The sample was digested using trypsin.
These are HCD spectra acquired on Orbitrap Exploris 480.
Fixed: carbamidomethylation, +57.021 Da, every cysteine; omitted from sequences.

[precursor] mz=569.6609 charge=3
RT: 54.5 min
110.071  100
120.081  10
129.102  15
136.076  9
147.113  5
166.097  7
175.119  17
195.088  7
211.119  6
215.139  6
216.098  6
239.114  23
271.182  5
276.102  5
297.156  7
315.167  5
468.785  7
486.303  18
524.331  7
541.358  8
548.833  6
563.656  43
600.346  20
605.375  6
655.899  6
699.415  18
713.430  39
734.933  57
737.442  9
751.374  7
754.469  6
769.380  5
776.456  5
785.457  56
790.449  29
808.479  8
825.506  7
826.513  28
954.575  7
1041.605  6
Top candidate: HTASTLSALAGGVPLRR (0.99)
Modifications: none
Theoretical neutral mass: 1705.9588 Da
Precursor mass error: +1.2 ppm
Matched intensity: 65%
Cleavages seen: 11 of 16
Measured neutral mass: 1705.961 Da
Residues whose order the peaks leave open: S7-A8, G11-V13, P14-R16
Fragment matches: immonium H at 110.07, y15++ at 734.93, y16++ at 785.46, p-H2O+++ at 563.66, b2 at 239.11, y14++ at 699.42, y1 at 175.12, y7-NH3 at 737.44, y4 at 541.36, y8-NH3 at 808.48, b6-H2O++ at 297.16, y4-NH3 at 524.33, y8 at 825.51, b8-H2O at 751.37, a2 at 211.12, y7 at 754.47, y11++ at 548.83, TL internal at 215.14, y12++ at 605.38, y13++ at 655.90, y16-H2O++ at 776.46, y4++ at 271.18, b8 at 769.38